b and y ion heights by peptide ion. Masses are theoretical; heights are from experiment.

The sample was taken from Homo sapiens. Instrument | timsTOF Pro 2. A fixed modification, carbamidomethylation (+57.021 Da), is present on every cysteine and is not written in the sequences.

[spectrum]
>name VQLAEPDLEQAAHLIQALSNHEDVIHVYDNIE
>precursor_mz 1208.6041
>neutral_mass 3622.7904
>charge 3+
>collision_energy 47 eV
mz, intensity %, label
1055.016, 100, y18 2+
1251.125, 75, y22 2+
1311.661, 65, b24 2+
1002.489, 57, y8
1542.257, 57, y27 2+
866.462, 52, b8
541.298, 49, b5
1204.614, 49, b22 2+
490.214, 48, y4
1123.563, 43, b10
889.405, 42, y7
752.346, 42, y6
341.218, 40, b3
1486.267, 27, b27 2+
1216.584, 26, y10
412.255, 20, b4
1606.778, 13, y28 2+

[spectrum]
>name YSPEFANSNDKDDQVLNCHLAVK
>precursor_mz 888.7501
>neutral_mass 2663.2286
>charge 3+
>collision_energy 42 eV
mz, intensity %, label
591.327, 100, y10 2+
1053.587, 95, y9
430.302, 92, y4
985.473, 89, y17 2+
567.361, 89, y5
477.198, 87, b4
1020.992, 87, y18 2+
477.763, 87, y8 2+
841.435, 81, y7
527.297, 80, y9 2+
884.936, 73, y15 2+
1207.574, 64, y21 2+
1094.526, 62, y19 2+
954.519, 57, y8
727.392, 51, y6
809.346, 33, b7
1539.795, 16, y13
317.218, 6, y3
806.332, 6, b14 2+

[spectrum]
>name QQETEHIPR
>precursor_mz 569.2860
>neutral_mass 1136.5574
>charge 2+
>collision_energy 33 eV
mz, intensity %, label
1009.506, 100, y8
881.448, 96, y7
385.256, 53, y3
386.167, 45, b3
522.315, 43, y4
752.405, 33, y6
651.357, 26, y5

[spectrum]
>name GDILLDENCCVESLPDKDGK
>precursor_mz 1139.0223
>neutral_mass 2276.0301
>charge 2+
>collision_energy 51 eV
mz, intensity %, label
512.308, 100, b5
659.336, 85, y6
319.161, 53, y3
447.256, 38, y4
870.420, 37, b8
756.377, 36, b7
988.495, 31, y9
1505.625, 31, b13
772.420, 28, y7

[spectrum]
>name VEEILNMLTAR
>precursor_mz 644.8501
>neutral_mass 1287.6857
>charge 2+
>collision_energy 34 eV
mz, intensity %, label
705.371, 100, y6
358.161, 95, b3
818.455, 70, y7
931.539, 63, y8
591.328, 34, y5
698.372, 32, b6
460.288, 28, y4
1060.582, 26, y9
471.245, 4, b4

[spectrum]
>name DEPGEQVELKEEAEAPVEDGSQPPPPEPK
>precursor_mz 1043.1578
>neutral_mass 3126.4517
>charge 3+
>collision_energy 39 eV
mz, intensity %, label
772.883, 100, y15 2+
1184.027, 74, b22 2+
737.365, 48, y14 2+
1119.998, 47, b21 2+
1232.554, 46, b23 2+
827.876, 46, b15 2+
761.419, 45, y7
381.213, 44, y7 2+
925.936, 43, b17 2+
244.166, 38, y2
567.314, 37, y5
792.357, 35, b14 2+
727.836, 34, b13 2+
664.366, 33, y6
1148.558, 32, y11
884.363, 32, b8
976.510, 32, y9
755.321, 30, b7
1033.531, 30, y10
997.447, 30, b9
1376.669, 27, y13
470.261, 24, y4
837.404, 24, y16 2+
1654.744, 22, b15
1122.555, 20, y21 2+
1473.722, 15, y14

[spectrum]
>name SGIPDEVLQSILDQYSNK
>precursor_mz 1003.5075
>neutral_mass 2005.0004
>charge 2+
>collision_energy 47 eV
mz, intensity %, label
1139.594, 100, b11
1067.537, 91, y9
980.505, 84, y8
811.420, 82, b8
939.478, 72, b9
599.267, 69, b6
511.251, 61, y4
754.337, 60, y6
639.310, 59, y5
1195.595, 56, y10
1407.748, 46, y12
1308.679, 41, y11
867.421, 35, y7
1026.510, 30, b10
698.336, 7, b7

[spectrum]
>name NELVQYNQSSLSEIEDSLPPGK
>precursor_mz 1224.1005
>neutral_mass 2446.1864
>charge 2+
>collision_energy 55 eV
mz, intensity %, label
398.240, 100, y4
301.187, 93, y3
842.425, 67, y8
1084.552, 55, y10
747.367, 25, b6

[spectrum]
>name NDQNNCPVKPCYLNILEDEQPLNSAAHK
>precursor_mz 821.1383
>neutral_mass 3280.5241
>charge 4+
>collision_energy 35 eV
mz, intensity %, label
586.222, 100, b5
547.783, 97, y10 2+
314.164, 79, y6 2+
843.305, 69, b7
1036.980, 64, b17 2+
746.252, 62, b6
802.353, 62, b13 2+
837.458, 62, y8
419.233, 59, y8 2+
859.375, 58, b14 2+
915.917, 56, b15 2+
972.459, 55, b16 2+
1451.713, 50, y13
1106.539, 47, y19 2+
1170.586, 46, y20 2+
426.246, 45, y4
627.321, 44, y6
726.360, 43, y13 2+
1094.559, 41, y10
740.405, 37, y7
358.136, 35, b3
965.516, 31, y9
942.373, 29, b8
1209.586, 22, y11
472.179, 18, b4
1338.628, 18, y12
896.465, 15, y16 2+
839.923, 12, y15 2+

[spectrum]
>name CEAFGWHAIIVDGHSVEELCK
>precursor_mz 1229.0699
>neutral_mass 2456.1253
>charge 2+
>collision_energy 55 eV
mz, intensity %, label
678.313, 100, y5
1058.494, 73, y9
1072.467, 71, b9
361.118, 62, b3
307.143, 57, y2
420.228, 57, y3
508.186, 57, b4
777.381, 56, y6
864.413, 56, y7
959.383, 56, b8
888.346, 53, b7
290.081, 51, b2
1284.619, 50, b11
1173.521, 49, y10
751.287, 46, b6
565.208, 41, b5
1185.551, 37, b10
1385.673, 32, y12
1001.472, 31, y8
549.270, 28, y4
1498.757, 23, y13
1456.668, 17, b13
1272.589, 12, y11
1399.646, 6, b12